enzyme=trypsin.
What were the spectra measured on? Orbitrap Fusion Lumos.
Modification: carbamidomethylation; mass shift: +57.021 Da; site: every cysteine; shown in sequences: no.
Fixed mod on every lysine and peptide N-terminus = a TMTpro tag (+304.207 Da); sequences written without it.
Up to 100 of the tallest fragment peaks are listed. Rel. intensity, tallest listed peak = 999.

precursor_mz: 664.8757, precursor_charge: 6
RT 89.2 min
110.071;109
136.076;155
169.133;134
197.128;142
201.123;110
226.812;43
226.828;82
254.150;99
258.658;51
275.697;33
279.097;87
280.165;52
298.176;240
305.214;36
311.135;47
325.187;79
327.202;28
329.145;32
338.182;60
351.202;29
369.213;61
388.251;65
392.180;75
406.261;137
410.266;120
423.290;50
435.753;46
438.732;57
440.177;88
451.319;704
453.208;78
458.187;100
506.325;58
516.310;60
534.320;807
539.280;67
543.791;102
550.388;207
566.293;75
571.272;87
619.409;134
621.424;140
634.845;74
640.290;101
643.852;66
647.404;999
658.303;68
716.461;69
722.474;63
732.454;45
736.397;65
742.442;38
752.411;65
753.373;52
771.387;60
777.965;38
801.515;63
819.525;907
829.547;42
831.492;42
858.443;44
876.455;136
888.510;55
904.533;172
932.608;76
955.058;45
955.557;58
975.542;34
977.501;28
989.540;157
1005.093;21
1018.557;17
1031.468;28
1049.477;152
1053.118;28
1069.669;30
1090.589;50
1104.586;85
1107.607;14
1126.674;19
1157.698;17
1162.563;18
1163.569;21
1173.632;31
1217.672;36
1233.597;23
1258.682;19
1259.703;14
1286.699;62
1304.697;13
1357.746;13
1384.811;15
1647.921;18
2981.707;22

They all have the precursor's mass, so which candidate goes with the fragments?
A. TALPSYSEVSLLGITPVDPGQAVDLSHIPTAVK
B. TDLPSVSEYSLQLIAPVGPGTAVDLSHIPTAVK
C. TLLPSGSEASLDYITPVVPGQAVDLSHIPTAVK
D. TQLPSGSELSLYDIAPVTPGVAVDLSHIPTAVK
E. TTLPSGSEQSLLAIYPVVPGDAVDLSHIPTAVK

D, i.e. TQLPSGSELSLYDIAPVTPGVAVDLSHIPTAVK. b and y ions matched to peaks: 13 for A, 13 for B, 13 for C, 24 for D and 13 for E.

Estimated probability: 0.99
Peak assignments: 451.32 (y1), 550.39 (y2), 275.70 (y2++), 621.42 (y3), 722.47 (y4), 819.53 (y5), 410.27 (y5++), 932.61 (y6), 1069.67 (y7), 1384.81 (y10), 742.44 (y11++), 777.97 (y12++), 904.53 (y15++), 955.06 (y16++), 1053.12 (y18++), 406.26 (b1), 534.32 (b2), 647.40 (b3), 831.49 (b5), 888.51 (b6), 975.54 (b7), 1104.59 (b8), 1217.67 (b9), 1304.70 (b10), 801.52 (y5-H2O), 516.31 (b2-H2O), 1286.70 (b10-H2O), 506.33 (a2), 619.41 (a3), 169.13 (internal PV-CO), 197.13 (internal PV), 201.12 (internal LS), 254.15 (internal PGV), 279.10 (internal YD), 280.17 (internal LPS-H2O), 298.18 (internal LPS), 325.19 (internal PGVA), 327.20 (internal GVAV), 329.15 (internal PSGS), 338.18 (internal LSH), 369.21 (internal APVT), 392.18 (internal LYD), 453.21 (internal DLSH), 458.19 (internal PSGSE), 539.28 (internal PGVAVD), 571.27 (internal PSGSEL), 110.07 (imm H), 136.08 (imm Y), 305.21 (intact tag), 955.56 (y16++ isotope)